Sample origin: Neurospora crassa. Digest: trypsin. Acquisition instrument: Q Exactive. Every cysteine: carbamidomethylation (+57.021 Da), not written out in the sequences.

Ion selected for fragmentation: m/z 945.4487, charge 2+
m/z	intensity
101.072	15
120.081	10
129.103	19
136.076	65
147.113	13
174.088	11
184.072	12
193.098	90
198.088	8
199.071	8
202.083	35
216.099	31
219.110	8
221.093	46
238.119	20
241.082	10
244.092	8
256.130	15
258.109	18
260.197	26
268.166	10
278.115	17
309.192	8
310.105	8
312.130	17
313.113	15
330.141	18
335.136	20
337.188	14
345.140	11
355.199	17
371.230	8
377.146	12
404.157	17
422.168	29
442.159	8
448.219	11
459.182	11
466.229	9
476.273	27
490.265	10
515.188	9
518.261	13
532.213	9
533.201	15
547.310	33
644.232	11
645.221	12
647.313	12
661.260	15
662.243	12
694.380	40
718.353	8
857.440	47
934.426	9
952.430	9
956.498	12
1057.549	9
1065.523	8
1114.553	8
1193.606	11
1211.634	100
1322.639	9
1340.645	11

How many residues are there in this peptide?
Length: 17 residues.

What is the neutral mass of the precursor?
A neutral mass of 1888.883 Da follows from (m/z − 1.00728) × 2.

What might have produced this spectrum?
1) GYNSQEPGTVYFASELK - 99%

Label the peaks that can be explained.
101.072 (imm Q), 120.081 (imm F), 129.103 (y1-H2O), 136.076 (imm Y), 147.113 (y1), 174.088 (int(NS-CO)), 184.072 (int(NS-H2O)), 193.098 (a2), 198.088 (int(SQ-H2O)), 202.083 (int(NS)), 216.099 (int(SQ)), 221.093 (b2), 238.119 (int(PGT-H2O)), 256.130 (int(PGT)), 258.109 (int(QE)), 260.197 (y2), 278.115 (int(YN)), 312.130 (int(NSQ-H2O)), 330.141 (int(NSQ)), 335.136 (b3), 345.140 (int(SQE)), 355.199 (int(PGTV)), 371.230 (y3-H2O), 404.157 (b4-H2O), 422.168 (b4), 459.182 (int(NSQE)), 476.273 (y4), 518.261 (int(PGTVY)), 532.213 (b5-H2O), 533.201 (b5-NH3), 547.310 (y5), 661.260 (b6-H2O), 662.243 (b6-NH3), 694.380 (y6), 857.440 (y7), 1057.549 (y9), 1211.634 (y11)